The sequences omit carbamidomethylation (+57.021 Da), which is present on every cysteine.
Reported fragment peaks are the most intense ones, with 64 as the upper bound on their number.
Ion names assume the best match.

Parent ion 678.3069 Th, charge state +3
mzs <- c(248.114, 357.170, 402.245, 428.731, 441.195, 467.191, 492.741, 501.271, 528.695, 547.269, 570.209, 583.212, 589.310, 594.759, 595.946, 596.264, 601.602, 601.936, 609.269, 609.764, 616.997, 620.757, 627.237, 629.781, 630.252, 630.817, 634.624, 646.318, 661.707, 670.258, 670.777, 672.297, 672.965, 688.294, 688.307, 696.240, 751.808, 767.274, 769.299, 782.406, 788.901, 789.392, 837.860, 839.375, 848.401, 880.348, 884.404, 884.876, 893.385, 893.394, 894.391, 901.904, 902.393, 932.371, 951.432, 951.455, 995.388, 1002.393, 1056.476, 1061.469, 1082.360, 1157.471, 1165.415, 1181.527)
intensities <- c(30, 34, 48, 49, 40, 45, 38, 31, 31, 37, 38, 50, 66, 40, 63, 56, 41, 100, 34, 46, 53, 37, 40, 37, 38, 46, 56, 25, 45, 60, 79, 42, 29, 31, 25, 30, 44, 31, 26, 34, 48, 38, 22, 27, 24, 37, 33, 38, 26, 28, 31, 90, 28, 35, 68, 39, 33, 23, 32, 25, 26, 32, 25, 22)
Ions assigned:
mz,ion
402.245,y3 +VQR
646.318,y5 +DE
609.269,y9^2+
837.860,y13^2+
901.904,y14^2+ +Q
601.602,y14^3+
951.432,y15^2+ +V
634.624,y15^3+
688.294,b6
629.781,b10^2+
751.808,b12^2+ +ED
893.385,y14-NH3^2+
672.297,precursor-H2O^3+
Proposed peptide: MVQEAEKY[+79.9663]KAEDEVQR
Probability correct: 99%
Alternatives: n/a
Calculated mass: 2031.8973 Da
Intensity explained: 22%
Backbone bonds with an ion: 9 of 15
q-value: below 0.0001
Protein: Heat shock 70 kDa protein 1A (HSPA1A, P0DMV8)
Location: 518-533
Organism: Homo sapiens
Order not shown by the fragments: E4-E6, Y8-A10, V14-R16

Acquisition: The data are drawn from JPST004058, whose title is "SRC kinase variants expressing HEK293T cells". The sample comes from Homo sapiens. Sample conditions: strain: HEK293T; material: cell lysate; extract: TiO2 phosphopeptide enrichment. Proteins were digested with trypsin.